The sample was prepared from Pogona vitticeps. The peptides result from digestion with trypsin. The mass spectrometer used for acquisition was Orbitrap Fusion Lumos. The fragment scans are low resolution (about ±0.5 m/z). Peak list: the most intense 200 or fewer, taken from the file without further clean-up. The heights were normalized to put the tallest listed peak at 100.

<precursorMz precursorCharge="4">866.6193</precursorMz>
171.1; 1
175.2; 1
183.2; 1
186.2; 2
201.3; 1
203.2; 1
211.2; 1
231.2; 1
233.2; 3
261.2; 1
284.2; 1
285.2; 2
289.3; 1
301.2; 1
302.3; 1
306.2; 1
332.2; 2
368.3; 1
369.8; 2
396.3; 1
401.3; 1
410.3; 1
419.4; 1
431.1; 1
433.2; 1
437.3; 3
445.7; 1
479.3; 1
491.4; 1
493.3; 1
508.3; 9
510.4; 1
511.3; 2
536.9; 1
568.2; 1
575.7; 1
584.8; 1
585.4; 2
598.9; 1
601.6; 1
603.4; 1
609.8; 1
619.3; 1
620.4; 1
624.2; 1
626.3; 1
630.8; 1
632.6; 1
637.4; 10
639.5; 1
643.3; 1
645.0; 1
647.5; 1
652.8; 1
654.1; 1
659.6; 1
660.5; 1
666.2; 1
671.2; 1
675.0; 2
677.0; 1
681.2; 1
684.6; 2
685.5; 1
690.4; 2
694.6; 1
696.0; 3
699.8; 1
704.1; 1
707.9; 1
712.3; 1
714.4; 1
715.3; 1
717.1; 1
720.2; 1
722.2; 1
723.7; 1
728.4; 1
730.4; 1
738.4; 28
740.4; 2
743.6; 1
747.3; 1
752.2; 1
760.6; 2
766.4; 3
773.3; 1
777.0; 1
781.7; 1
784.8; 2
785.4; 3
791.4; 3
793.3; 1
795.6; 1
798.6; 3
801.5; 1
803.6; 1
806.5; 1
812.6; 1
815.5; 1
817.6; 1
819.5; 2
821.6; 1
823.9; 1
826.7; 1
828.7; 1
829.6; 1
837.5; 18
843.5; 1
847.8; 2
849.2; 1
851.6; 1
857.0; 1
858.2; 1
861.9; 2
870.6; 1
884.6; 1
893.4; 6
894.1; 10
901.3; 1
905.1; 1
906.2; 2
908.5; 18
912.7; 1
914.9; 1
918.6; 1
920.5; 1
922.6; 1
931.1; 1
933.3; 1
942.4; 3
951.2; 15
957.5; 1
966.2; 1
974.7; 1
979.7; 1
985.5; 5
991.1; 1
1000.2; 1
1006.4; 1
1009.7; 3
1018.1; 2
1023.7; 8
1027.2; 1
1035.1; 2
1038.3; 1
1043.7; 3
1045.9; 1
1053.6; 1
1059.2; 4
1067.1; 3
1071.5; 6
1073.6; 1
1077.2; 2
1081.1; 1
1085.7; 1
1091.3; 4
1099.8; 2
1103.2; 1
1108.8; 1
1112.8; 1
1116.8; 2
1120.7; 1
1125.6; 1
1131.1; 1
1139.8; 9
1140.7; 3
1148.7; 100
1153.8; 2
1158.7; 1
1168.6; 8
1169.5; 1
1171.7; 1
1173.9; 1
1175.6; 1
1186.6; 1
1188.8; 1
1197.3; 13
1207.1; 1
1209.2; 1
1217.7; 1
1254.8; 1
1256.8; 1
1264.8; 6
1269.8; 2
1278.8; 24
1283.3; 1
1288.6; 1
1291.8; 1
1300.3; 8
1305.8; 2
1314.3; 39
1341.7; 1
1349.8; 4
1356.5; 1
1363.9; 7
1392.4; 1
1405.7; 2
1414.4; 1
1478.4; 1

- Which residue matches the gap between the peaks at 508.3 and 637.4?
  The two peaks differ by 129.1; this matches glutamate (E), residue mass 129.0.

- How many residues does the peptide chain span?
  Residue count: 30.

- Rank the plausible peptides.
  (pyro)-QVGQDGC(cam)GYFEDRRPSANC(cam)DPYAVTEAMMR (very high)

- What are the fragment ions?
    437.3 y3
  508.3 y4
  637.4 y5
  738.4 y6
  837.5 y7
  908.5 y8
  1071.5 y9
  1168.6 y10
  894.1 y22^3
  1023.7 y26^3
  785.4 b8
  1148.7 b20^2
  1197.3 b21^2
  1278.8 b22^2
  1314.3 b23^2
  1363.9 b24^2
  819.5 y7-H2O
  1139.8 b20-H2O^2
  1169.5 y10 M+1

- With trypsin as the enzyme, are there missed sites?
  n = 1; after R13.

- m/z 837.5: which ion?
  The identity of the m/z 837.5 peak is y7: the last 7 residues (VTEAMMR), charge 1+.

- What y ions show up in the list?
  y3, y4, y5, y6, y7, y8, y9, y10, y22 and y26.